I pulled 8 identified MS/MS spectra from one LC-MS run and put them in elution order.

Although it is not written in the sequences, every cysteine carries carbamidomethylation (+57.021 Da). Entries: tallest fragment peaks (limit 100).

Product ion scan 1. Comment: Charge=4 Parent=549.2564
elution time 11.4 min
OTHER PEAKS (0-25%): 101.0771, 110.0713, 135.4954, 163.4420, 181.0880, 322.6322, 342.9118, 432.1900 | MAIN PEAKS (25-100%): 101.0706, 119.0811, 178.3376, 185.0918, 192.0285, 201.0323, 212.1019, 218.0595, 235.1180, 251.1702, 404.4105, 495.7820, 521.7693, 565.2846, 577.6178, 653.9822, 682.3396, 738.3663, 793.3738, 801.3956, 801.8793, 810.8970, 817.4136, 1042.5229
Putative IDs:
- GCQTQQQPHSPQNESRPSK (confidence 0.90)
Modifications: only the fixed ones
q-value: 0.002
Peak assignments: {"y7": 817.4136, "y9": 1042.5229, "y9^2": 521.7693, "y10^2": 565.2846, "y12^2": 682.3396, "b2": 218.0595, "y14-18^2": 801.3956, "y14-17^2": 801.8793, "Q immonium": 101.0706, "H immonium": 110.0713}

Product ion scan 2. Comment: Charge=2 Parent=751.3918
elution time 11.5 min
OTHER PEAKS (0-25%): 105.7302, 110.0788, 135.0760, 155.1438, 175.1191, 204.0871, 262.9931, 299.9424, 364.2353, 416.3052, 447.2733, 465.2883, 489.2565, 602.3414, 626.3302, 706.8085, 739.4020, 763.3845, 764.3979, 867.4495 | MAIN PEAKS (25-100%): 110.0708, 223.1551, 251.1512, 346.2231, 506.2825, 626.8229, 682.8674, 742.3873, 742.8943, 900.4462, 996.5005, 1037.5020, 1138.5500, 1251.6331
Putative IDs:
- HLITHHQEPPHR (confidence 0.99)
Modifications: none
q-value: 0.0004
Peak assignments: {"y1": 175.1191, "y4": 506.2825, "y6": 763.3845, "y7": 900.4462, "y8": 1037.5020, "y9": 1138.5500, "y10": 1251.6331, "y10^2": 626.3302, "y11^2": 682.8674, "b2": 251.1512, "b3": 364.2353, "b4": 465.2883, "b5": 602.3414, "b6": 739.4020, "b7": 867.4495, "b8": 996.5005, "y4-17": 489.2565, "b3-18": 346.2231, "b4-18": 447.2733, "a2": 223.1551, "prec-18^2": 742.3873, "H immonium": 110.0708, "prec-18^2+i": 742.8943}

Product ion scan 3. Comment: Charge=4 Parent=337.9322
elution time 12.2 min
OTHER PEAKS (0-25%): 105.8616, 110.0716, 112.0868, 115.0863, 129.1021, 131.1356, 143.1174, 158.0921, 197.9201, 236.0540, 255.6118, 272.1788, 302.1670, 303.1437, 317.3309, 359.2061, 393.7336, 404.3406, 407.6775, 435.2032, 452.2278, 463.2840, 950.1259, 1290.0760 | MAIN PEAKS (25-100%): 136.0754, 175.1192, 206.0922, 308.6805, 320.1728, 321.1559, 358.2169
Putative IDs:
- RYDQAVTRPSR (confidence 0.99)
Modifications: none
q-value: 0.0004
Peak assignments: {"y1": 175.1192, "y3": 359.2061, "y5^2": 308.6805, "y6^2": 358.2169, "y7^2": 393.7336, "b2": 320.1728, "b3": 435.2032, "y1-17": 158.0921, "b2-18": 302.1670, "b2-17": 303.1437, "R-17 immonium": 112.0868, "Y immonium": 136.0754}

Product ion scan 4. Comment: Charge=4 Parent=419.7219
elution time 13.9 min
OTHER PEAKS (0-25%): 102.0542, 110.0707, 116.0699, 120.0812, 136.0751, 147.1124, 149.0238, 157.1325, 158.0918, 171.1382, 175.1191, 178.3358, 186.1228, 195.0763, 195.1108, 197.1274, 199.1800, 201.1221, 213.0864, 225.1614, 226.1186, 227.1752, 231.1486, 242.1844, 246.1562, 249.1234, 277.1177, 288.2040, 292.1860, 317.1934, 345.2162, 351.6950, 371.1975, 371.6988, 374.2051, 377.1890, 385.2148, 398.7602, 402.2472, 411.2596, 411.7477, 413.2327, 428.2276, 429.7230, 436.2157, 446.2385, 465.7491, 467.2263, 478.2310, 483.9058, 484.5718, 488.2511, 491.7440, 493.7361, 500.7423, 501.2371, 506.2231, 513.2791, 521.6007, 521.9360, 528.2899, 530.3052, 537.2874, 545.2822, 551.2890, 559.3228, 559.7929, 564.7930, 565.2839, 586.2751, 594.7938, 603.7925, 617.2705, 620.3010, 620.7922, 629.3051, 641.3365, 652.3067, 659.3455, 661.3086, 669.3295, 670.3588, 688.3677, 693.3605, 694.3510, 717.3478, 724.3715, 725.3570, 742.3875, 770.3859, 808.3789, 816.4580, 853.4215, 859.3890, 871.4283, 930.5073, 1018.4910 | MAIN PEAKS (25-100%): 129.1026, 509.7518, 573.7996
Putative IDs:
- ILKDEM(ox)NKEIEAAR (confidence 0.99)
Modifications: oxidation on M6
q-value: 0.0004
Peak assignments: {"y1": 175.1191, "y2": 246.1562, "y3": 317.1934, "y4": 446.2385, "y5": 559.3228, "y6": 688.3677, "y7": 816.4580, "y8": 930.5073, "y8^2": 465.7491, "y10^2": 603.7925, "y11^2": 661.3086, "y12^2": 725.3570, "y12^3": 483.9058, "y13^3": 521.6007, "b2": 227.1752, "y1-17": 158.0918, "y4-18": 428.2276, "y6-18": 670.3588, "y10-18^2": 594.7938, "y11-64^2": 629.3051, "y11-18^2": 652.3067, "y12-64^2": 693.3605, "b13-18^2": 742.3875, "a2": 199.1800, "E immonium": 102.0542, "y13^3+i": 521.9360}

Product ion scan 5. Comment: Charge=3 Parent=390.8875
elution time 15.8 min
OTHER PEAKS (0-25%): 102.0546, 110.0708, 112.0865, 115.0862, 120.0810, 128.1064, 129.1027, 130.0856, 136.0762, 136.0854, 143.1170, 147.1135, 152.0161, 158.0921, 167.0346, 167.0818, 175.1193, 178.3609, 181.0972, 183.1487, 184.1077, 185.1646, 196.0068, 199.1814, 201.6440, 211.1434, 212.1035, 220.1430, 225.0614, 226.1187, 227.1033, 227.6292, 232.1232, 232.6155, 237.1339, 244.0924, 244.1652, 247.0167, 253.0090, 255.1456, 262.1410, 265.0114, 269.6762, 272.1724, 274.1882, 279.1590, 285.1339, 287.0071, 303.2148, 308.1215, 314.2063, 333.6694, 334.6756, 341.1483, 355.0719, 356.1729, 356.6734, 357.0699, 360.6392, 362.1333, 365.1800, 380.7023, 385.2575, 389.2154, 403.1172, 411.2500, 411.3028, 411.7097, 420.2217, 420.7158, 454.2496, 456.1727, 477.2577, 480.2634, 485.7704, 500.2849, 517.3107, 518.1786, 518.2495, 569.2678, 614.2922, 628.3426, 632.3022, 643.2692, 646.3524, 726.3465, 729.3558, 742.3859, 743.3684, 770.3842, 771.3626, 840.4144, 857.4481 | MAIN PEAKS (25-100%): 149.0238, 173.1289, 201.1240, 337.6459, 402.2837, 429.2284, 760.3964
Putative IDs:
- SLIPNEDVRK (confidence 0.99)
Modifications: none
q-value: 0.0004
Peak assignments: {"y1": 147.1135, "y2": 303.2148, "y3": 402.2837, "y3^2": 201.6440, "y4": 517.3107, "y5": 646.3524, "y6": 760.3964, "y6^2": 380.7023, "y7": 857.4481, "y7^2": 429.2284, "y8^2": 485.7704, "b2": 201.1240, "b3": 314.2063, "y1-18": 129.1027, "y1-17": 130.0856, "y3-17": 385.2575, "y4-17": 500.2849, "y5-18": 628.3426, "y6-18": 742.3859, "y6-17": 743.3684, "y7-18^2": 420.2217, "y7-17^2": 420.7158, "y8-17^2": 477.2577, "a2": 173.1289, "int IP-28": 183.1487, "int PN-28": 184.1077, "int IP": 211.1434, "int PN": 212.1035, "int NE": 244.0924, "int PNE": 341.1483, "int PNED": 456.1727, "E immonium": 102.0546, "R-17 immonium": 112.0865}

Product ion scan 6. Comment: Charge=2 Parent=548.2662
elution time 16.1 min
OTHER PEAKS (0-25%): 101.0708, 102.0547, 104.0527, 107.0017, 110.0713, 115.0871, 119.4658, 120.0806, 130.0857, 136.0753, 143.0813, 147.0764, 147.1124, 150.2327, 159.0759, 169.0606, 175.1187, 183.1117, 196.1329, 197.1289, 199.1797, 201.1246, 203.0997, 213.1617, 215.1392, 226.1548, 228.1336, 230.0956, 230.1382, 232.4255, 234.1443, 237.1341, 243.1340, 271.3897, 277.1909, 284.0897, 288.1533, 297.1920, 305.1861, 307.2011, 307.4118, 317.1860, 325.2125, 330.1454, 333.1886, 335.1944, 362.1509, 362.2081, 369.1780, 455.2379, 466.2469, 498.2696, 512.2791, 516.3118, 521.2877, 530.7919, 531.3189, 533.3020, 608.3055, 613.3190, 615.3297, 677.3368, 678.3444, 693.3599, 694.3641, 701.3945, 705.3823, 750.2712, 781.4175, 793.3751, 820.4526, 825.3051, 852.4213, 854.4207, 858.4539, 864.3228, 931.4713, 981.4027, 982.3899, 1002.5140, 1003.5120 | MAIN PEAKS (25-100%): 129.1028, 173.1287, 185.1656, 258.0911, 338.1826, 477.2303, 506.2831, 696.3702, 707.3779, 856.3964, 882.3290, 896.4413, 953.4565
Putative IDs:
- AAPCYSLASR (confidence 0.99)
Modifications: only the fixed ones
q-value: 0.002
Peak assignments: {"y1": 175.1187, "y3": 333.1886, "y5": 533.3020, "y6": 696.3702, "y7": 856.3964, "y8": 953.4565, "y8^2": 477.2303, "b2": 143.0813, "a2": 115.0871, "Y immonium": 136.0753}

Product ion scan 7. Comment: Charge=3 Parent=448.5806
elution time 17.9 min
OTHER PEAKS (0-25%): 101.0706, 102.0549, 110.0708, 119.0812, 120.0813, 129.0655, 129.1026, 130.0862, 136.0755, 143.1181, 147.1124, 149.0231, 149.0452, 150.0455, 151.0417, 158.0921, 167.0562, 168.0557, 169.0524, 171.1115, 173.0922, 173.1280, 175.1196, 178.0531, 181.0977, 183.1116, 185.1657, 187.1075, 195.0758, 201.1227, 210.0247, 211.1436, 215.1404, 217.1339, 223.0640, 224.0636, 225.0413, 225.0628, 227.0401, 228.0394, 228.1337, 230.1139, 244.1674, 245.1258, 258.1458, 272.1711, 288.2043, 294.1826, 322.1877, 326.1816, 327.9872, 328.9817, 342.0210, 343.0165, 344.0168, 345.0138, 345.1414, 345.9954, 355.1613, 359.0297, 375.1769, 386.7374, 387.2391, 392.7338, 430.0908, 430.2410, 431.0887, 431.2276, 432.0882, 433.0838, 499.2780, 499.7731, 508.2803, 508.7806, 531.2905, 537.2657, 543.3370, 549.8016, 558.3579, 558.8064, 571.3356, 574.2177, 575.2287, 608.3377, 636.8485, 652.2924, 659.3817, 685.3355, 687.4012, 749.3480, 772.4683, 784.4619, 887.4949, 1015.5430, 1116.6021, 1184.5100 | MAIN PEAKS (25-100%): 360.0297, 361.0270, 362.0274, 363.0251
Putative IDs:
- AGVTQDLKNELR (confidence 0.90)
Modifications: none
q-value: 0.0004
Peak assignments: {"y1": 175.1196, "y2": 288.2043, "y4": 531.2905, "y5": 659.3817, "y6": 772.4683, "y6^2": 386.7374, "y7": 887.4949, "y8": 1015.5430, "y8^2": 508.2803, "y9": 1116.6021, "y9^2": 558.8064, "y10^2": 608.3377, "y11^2": 636.8485, "b2": 129.0655, "b3": 228.1337, "y1-17": 158.0921, "y8-18^2": 499.2780, "y8-17^2": 499.7731, "y9-18^2": 549.8016, "a2": 101.0706, "E immonium": 102.0549, "y8^2+i": 508.7806}

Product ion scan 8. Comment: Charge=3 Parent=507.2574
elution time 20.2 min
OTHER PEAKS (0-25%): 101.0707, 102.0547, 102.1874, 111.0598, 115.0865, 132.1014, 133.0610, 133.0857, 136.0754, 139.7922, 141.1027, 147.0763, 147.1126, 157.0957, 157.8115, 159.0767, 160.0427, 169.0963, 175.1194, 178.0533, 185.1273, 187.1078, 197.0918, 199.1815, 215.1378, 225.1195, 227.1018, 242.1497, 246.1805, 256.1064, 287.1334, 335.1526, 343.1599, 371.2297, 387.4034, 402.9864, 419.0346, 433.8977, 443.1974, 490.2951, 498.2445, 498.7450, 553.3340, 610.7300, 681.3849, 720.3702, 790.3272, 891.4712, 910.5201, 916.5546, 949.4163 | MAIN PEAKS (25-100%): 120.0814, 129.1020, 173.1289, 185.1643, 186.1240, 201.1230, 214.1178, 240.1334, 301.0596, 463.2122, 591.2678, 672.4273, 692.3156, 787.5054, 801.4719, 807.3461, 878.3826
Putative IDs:
- TVASVLAADTQQCR (confidence 0.99)
Modifications: only the fixed ones
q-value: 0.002
Peak assignments: {"y1": 175.1194, "y2": 335.1526, "y3": 463.2122, "y4": 591.2678, "y5": 692.3156, "y6": 807.3461, "y7": 878.3826, "y8": 949.4163, "b2": 201.1230, "y6-17": 790.3272, "b6-18": 553.3340, "a2": 173.1289, "int ASVL": 371.2297, "Q immonium": 101.0707}

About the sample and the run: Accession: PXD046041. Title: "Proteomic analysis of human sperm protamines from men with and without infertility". Derived from Homo sapiens. The sample: material: sperm; extract: acid-extracted protamines, gel bands of protamine 1 and 2. Proteins were digested with trypsin. The instrument used was Orbitrap Fusion Lumos.